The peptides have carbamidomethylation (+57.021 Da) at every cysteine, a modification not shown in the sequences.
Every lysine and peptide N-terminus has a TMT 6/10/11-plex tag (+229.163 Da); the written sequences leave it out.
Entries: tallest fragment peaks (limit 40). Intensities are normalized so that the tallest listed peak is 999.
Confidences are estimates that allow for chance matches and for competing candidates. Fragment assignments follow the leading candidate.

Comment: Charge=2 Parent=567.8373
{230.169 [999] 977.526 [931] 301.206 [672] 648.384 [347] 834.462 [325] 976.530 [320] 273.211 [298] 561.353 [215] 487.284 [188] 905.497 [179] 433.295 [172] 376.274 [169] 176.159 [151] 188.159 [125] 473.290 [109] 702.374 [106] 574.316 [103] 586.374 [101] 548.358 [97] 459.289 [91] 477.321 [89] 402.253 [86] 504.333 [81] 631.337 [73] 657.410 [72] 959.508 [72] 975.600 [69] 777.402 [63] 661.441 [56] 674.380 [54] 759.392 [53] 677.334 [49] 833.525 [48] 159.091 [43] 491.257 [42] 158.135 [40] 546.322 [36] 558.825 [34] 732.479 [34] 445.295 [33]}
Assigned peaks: {"y1": 376.274, "y2": 433.295, "y3": 504.333, "y4": 561.353, "y5": 648.384, "y6": 834.462, "b1": 301.206, "b2": 487.284, "b3": 574.316, "b4": 631.337, "b5": 702.374, "b6": 759.392, "a1": 273.211, "a2": 459.289, "a3": 546.322, "a5": 674.380, "prec-H2O 2+": 558.825, "immonium W": 159.091, "tag ion": 230.169}
Peptide call: AWSGAGK, probability 0.99
PTMs: only the fixed ones | Chemical formula: C46[13C]8H85N11[15N]2O13 | Precursor error: +0.1 ppm | Backbone bonds with an ion: 6 of 6 | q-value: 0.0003 | From protein: Gelsolin-like domain-containing protein (NEMVEDRAFT_v1g177729, A7RGU9) | Position in protein: 38-44 | Taxon: Nematostella vectensis | Residues whose order the peaks leave open: none

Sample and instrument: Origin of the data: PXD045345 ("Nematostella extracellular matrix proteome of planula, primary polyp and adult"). This one is from Nematostella vectensis. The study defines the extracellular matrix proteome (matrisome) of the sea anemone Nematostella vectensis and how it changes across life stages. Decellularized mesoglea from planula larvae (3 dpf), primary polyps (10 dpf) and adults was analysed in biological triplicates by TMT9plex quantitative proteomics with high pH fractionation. Sample conditions: material: decellularized mesoglea (extracellular matrix). Enzymatic digestion was performed using trypsin. Note that the instrument was Q Exactive.